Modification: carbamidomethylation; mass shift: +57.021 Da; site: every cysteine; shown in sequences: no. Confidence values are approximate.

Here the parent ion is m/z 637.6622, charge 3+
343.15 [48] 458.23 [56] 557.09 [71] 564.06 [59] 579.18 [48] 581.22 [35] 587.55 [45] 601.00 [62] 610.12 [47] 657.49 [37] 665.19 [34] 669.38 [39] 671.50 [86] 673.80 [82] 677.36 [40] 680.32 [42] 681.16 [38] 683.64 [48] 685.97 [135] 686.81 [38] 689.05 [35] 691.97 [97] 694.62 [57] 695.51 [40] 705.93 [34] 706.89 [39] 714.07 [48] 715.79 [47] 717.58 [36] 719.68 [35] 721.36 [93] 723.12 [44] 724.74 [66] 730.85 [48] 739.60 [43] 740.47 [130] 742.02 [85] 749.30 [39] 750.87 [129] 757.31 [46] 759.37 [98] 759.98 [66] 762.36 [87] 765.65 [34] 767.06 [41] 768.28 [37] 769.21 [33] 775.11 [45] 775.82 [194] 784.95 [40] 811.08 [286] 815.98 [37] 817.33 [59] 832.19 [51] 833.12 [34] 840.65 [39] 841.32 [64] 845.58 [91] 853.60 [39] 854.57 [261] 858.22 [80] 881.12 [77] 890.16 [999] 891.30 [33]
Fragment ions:
890.16 → b16++
811.08 → b14++
854.57 → b15++
775.82 → b13++
685.97 → y13++
759.37 → y14++
845.58 → b15-H2O++
Best candidate: DDYFTILRGRQLAASAN - 99%
PTMs: none; Calculated monoisotopic mass: 1909.9646 Da; Matched intensity: 40%; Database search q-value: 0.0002; Precursor neutral mass: 1909.965 Da; Residues whose order the peaks leave open: D1-Y3, T5-A13

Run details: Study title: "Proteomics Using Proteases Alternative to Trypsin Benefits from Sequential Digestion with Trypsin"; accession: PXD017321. Origin (species): Schizosaccharomyces pombe OY26. Conditions of this sample: strain: oy26; material: whole cell lysate; extract: in-gel digest with AspN. The peptides result from digestion with Asp-N. Fragmentation was carried out by CID, with LTQ Orbitrap Elite as the instrument. Low-resolution MS/MS; allow 0.5 m/z on fragment masses.